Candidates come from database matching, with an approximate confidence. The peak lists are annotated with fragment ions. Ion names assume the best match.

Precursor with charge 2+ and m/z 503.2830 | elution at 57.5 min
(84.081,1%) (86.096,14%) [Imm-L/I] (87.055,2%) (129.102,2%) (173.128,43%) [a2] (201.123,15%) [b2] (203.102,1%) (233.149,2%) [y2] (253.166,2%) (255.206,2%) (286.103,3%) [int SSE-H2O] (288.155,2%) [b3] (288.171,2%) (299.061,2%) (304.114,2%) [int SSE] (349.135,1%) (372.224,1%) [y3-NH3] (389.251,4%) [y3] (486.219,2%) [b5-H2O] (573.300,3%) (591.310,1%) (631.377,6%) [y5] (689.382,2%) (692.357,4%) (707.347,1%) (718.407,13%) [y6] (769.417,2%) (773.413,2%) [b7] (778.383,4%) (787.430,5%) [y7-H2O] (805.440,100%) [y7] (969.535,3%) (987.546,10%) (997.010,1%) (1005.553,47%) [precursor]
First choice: SISSEIRTL (confidence 99%)
Share of listed intensity explained: 85%
Bonds covered: 5 of 8
Protein match: Vacuolar protein sorting-associated protein 52 homolog (VPS52, Q8N1B4)
Protein positions: 139-147
Organism: Homo sapiens
Precursor neutral mass: 1004.551 Da
Order not fixed by the main ion series: S1-I2, E5-I6, T8-L9

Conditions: The sample originates from Homo sapiens. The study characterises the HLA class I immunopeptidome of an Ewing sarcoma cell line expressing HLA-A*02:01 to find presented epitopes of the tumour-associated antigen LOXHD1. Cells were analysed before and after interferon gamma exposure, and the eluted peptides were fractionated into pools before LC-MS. Experimental condition: run type: fraction series; strain: SK-N-MC expressing HLA-A*02:01; material: cells; health: Ewing sarcoma; treatment: untreated; extract: HLA class I peptides (bb7.2 immunoprecipitation); fraction: 2. The peptides were not produced by a protease digestion step. Spectrometer: Orbitrap Fusion.